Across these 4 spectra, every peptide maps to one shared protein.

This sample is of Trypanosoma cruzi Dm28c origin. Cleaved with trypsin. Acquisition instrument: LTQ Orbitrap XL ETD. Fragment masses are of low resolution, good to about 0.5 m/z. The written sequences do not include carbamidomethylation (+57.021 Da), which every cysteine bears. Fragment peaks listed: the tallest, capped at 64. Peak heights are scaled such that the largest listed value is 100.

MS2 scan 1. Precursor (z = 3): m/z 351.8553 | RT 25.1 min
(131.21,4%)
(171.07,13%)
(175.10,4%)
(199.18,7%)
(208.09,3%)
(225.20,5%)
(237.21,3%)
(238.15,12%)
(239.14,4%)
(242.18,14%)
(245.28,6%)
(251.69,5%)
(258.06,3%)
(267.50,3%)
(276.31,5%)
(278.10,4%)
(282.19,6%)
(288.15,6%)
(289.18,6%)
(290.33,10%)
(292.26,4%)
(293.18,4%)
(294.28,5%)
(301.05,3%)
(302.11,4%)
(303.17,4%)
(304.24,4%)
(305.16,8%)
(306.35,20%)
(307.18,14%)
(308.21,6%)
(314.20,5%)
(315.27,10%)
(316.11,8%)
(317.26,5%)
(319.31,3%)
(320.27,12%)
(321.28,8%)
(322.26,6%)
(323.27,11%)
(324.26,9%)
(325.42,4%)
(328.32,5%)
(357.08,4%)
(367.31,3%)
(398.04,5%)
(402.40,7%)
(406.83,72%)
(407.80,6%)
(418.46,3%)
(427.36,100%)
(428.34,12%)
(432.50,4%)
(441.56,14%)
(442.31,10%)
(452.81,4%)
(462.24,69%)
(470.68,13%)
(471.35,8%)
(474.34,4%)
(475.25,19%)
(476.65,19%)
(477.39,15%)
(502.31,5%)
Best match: LQVTHPCAK
Estimated confidence: 98%
Fragment ions:
(131.21,4%) = unassigned
(171.07,13%) = unassigned
(175.10,4%) = unassigned
(199.18,7%) = unassigned
(208.09,3%) = unassigned
(225.20,5%) = unassigned
(237.21,3%) = unassigned
(238.15,12%) = y4++
(239.14,4%) = unassigned
(242.18,14%) = b2
(245.28,6%) = unassigned
(251.69,5%) = unassigned
(258.06,3%) = unassigned
(267.50,3%) = unassigned
(276.31,5%) = unassigned
(278.10,4%) = unassigned
(282.19,6%) = unassigned
(288.15,6%) = unassigned
(289.18,6%) = unassigned
(290.33,10%) = b5++
(292.26,4%) = unassigned
(293.18,4%) = unassigned
(294.28,5%) = unassigned
(301.05,3%) = unassigned
(302.11,4%) = unassigned
(303.17,4%) = unassigned
(304.24,4%) = unassigned
(305.16,8%) = unassigned
(306.35,20%) = unassigned
(307.18,14%) = unassigned
(308.21,6%) = unassigned
(314.20,5%) = unassigned
(315.27,10%) = unassigned
(316.11,8%) = unassigned
(317.26,5%) = unassigned
(319.31,3%) = unassigned
(320.27,12%) = unassigned
(321.28,8%) = unassigned
(322.26,6%) = unassigned
(323.27,11%) = b3-H2O
(324.26,9%) = unassigned
(325.42,4%) = unassigned
(328.32,5%) = unassigned
(357.08,4%) = unassigned
(367.31,3%) = unassigned
(398.04,5%) = unassigned
(402.40,7%) = unassigned
(406.83,72%) = y7++
(407.80,6%) = unassigned
(418.46,3%) = unassigned
(427.36,100%) = unassigned
(428.34,12%) = unassigned
(432.50,4%) = unassigned
(441.56,14%) = unassigned
(442.31,10%) = unassigned
(452.81,4%) = unassigned
(462.24,69%) = unassigned
(470.68,13%) = y8++
(471.35,8%) = unassigned
(474.34,4%) = unassigned
(475.25,19%) = y4
(476.65,19%) = unassigned
(477.39,15%) = unassigned
(502.31,5%) = unassigned

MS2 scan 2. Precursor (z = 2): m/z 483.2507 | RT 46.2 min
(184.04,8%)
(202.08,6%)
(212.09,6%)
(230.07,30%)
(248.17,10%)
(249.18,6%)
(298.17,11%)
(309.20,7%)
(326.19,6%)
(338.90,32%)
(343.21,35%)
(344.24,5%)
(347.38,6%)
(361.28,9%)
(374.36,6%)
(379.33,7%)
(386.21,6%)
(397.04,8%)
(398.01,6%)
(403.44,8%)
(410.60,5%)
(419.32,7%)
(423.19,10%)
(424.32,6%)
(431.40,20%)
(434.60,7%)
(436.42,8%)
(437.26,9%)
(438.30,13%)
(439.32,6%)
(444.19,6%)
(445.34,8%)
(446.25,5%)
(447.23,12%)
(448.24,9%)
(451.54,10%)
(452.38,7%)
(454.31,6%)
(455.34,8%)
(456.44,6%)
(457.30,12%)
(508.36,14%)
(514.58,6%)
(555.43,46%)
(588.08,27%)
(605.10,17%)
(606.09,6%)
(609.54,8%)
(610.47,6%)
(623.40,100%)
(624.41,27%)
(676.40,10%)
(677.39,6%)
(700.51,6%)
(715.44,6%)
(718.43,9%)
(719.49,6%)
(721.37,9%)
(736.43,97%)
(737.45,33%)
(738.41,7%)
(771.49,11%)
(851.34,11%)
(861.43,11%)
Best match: NDIDFITK
Estimated confidence: 99%
Fragment ions:
(184.04,8%) = unassigned
(202.08,6%) = a2
(212.09,6%) = b2-H2O
(230.07,30%) = b2
(248.17,10%) = y2
(249.18,6%) = unassigned
(298.17,11%) = unassigned
(309.20,7%) = unassigned
(326.19,6%) = b3-NH3
(338.90,32%) = unassigned
(343.21,35%) = b3
(344.24,5%) = unassigned
(347.38,6%) = unassigned
(361.28,9%) = y3
(374.36,6%) = unassigned
(379.33,7%) = unassigned
(386.21,6%) = unassigned
(397.04,8%) = unassigned
(398.01,6%) = unassigned
(403.44,8%) = unassigned
(410.60,5%) = unassigned
(419.32,7%) = unassigned
(423.19,10%) = unassigned
(424.32,6%) = unassigned
(431.40,20%) = unassigned
(434.60,7%) = unassigned
(436.42,8%) = unassigned
(437.26,9%) = unassigned
(438.30,13%) = unassigned
(439.32,6%) = unassigned
(444.19,6%) = unassigned
(445.34,8%) = unassigned
(446.25,5%) = unassigned
(447.23,12%) = unassigned
(448.24,9%) = unassigned
(451.54,10%) = unassigned
(452.38,7%) = unassigned
(454.31,6%) = unassigned
(455.34,8%) = unassigned
(456.44,6%) = unassigned
(457.30,12%) = unassigned
(508.36,14%) = y4
(514.58,6%) = unassigned
(555.43,46%) = unassigned
(588.08,27%) = unassigned
(605.10,17%) = unassigned
(606.09,6%) = unassigned
(609.54,8%) = unassigned
(610.47,6%) = unassigned
(623.40,100%) = y5
(624.41,27%) = y5 13C
(676.40,10%) = unassigned
(677.39,6%) = unassigned
(700.51,6%) = unassigned
(715.44,6%) = unassigned
(718.43,9%) = b6 or y6-H2O
(719.49,6%) = unassigned
(721.37,9%) = unassigned
(736.43,97%) = y6
(737.45,33%) = y6 13C
(738.41,7%) = unassigned
(771.49,11%) = unassigned
(851.34,11%) = y7
(861.43,11%) = unassigned

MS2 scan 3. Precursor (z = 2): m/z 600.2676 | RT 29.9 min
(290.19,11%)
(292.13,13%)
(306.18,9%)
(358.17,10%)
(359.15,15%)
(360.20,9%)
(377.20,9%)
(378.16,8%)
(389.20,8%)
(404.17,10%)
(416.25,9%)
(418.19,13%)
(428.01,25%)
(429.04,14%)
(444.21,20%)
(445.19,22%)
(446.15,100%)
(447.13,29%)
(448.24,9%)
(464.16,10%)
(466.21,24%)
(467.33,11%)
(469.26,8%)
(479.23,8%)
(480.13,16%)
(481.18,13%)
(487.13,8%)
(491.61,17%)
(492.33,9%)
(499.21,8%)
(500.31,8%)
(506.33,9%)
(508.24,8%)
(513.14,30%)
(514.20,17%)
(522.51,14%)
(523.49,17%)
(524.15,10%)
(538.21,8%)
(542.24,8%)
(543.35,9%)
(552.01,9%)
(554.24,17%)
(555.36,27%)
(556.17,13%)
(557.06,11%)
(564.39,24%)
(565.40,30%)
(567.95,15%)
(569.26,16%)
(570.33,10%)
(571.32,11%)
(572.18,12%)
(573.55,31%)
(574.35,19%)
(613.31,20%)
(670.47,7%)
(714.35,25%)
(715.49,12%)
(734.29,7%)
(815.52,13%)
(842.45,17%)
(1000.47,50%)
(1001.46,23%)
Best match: AQGTQTFCMR
Estimated confidence: 99%
Fragment ions:
(290.19,11%) = unassigned
(292.13,13%) = unassigned
(306.18,9%) = y2
(358.17,10%) = b4
(359.15,15%) = unassigned
(360.20,9%) = unassigned
(377.20,9%) = unassigned
(378.16,8%) = unassigned
(389.20,8%) = unassigned
(404.17,10%) = unassigned
(416.25,9%) = unassigned
(418.19,13%) = unassigned
(428.01,25%) = unassigned
(429.04,14%) = unassigned
(444.21,20%) = unassigned
(445.19,22%) = unassigned
(446.15,100%) = unassigned
(447.13,29%) = unassigned
(448.24,9%) = unassigned
(464.16,10%) = unassigned
(466.21,24%) = y3
(467.33,11%) = unassigned
(469.26,8%) = b5-NH3
(479.23,8%) = unassigned
(480.13,16%) = unassigned
(481.18,13%) = unassigned
(487.13,8%) = unassigned
(491.61,17%) = unassigned
(492.33,9%) = unassigned
(499.21,8%) = unassigned
(500.31,8%) = unassigned
(506.33,9%) = unassigned
(508.24,8%) = unassigned
(513.14,30%) = unassigned
(514.20,17%) = unassigned
(522.51,14%) = unassigned
(523.49,17%) = unassigned
(524.15,10%) = unassigned
(538.21,8%) = unassigned
(542.24,8%) = unassigned
(543.35,9%) = unassigned
(552.01,9%) = unassigned
(554.24,17%) = unassigned
(555.36,27%) = unassigned
(556.17,13%) = unassigned
(557.06,11%) = unassigned
(564.39,24%) = unassigned
(565.40,30%) = unassigned
(567.95,15%) = unassigned
(569.26,16%) = b6-H2O
(570.33,10%) = unassigned
(571.32,11%) = unassigned
(572.18,12%) = unassigned
(573.55,31%) = unassigned
(574.35,19%) = unassigned
(613.31,20%) = y4
(670.47,7%) = unassigned
(714.35,25%) = y5
(715.49,12%) = y5 13C
(734.29,7%) = b7
(815.52,13%) = unassigned
(842.45,17%) = y6
(1000.47,50%) = y8
(1001.46,23%) = y8 13C

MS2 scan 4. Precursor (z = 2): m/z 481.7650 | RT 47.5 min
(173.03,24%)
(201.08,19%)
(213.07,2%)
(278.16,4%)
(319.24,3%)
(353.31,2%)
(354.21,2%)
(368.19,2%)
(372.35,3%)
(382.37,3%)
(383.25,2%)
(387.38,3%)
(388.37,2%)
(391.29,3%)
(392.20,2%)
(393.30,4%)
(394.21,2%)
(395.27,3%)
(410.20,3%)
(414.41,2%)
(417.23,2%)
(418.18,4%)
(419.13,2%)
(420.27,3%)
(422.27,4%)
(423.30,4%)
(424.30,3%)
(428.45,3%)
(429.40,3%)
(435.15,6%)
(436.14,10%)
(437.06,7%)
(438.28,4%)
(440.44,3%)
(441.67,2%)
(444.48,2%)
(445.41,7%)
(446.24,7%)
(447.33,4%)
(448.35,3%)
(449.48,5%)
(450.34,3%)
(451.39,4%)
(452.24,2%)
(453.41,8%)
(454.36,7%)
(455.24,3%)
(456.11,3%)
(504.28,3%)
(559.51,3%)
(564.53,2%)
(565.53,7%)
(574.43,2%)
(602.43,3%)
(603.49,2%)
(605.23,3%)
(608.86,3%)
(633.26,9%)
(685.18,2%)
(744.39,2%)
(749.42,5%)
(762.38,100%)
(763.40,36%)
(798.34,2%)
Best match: TVEELLMK
Estimated confidence: 95%
Fragment ions:
(173.03,24%) = a2
(201.08,19%) = b2
(213.07,2%) = unassigned
(278.16,4%) = y2
(319.24,3%) = unassigned
(353.31,2%) = unassigned
(354.21,2%) = unassigned
(368.19,2%) = unassigned
(372.35,3%) = unassigned
(382.37,3%) = unassigned
(383.25,2%) = unassigned
(387.38,3%) = unassigned
(388.37,2%) = unassigned
(391.29,3%) = y3
(392.20,2%) = unassigned
(393.30,4%) = unassigned
(394.21,2%) = unassigned
(395.27,3%) = unassigned
(410.20,3%) = unassigned
(414.41,2%) = unassigned
(417.23,2%) = unassigned
(418.18,4%) = unassigned
(419.13,2%) = unassigned
(420.27,3%) = unassigned
(422.27,4%) = unassigned
(423.30,4%) = unassigned
(424.30,3%) = unassigned
(428.45,3%) = unassigned
(429.40,3%) = unassigned
(435.15,6%) = unassigned
(436.14,10%) = unassigned
(437.06,7%) = unassigned
(438.28,4%) = unassigned
(440.44,3%) = unassigned
(441.67,2%) = unassigned
(444.48,2%) = unassigned
(445.41,7%) = unassigned
(446.24,7%) = unassigned
(447.33,4%) = unassigned
(448.35,3%) = unassigned
(449.48,5%) = unassigned
(450.34,3%) = unassigned
(451.39,4%) = unassigned
(452.24,2%) = unassigned
(453.41,8%) = unassigned
(454.36,7%) = unassigned
(455.24,3%) = unassigned
(456.11,3%) = unassigned
(504.28,3%) = y4
(559.51,3%) = unassigned
(564.53,2%) = unassigned
(565.53,7%) = unassigned
(574.43,2%) = unassigned
(602.43,3%) = unassigned
(603.49,2%) = unassigned
(605.23,3%) = unassigned
(608.86,3%) = unassigned
(633.26,9%) = y5
(685.18,2%) = unassigned
(744.39,2%) = y6-H2O
(749.42,5%) = unassigned
(762.38,100%) = y6
(763.40,36%) = y6 13C
(798.34,2%) = b7-H2O

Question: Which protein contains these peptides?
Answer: T-complex protein 1 subunit delta (TCDM_09015, V5AR01).

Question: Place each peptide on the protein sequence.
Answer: LQVTHPCAK (68-76), TVEELLMK (106-113), NDIDFITK (319-326), AQGTQTFCMR (440-449).

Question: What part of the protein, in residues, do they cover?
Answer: Out of 537 residues, 35; that is 7%.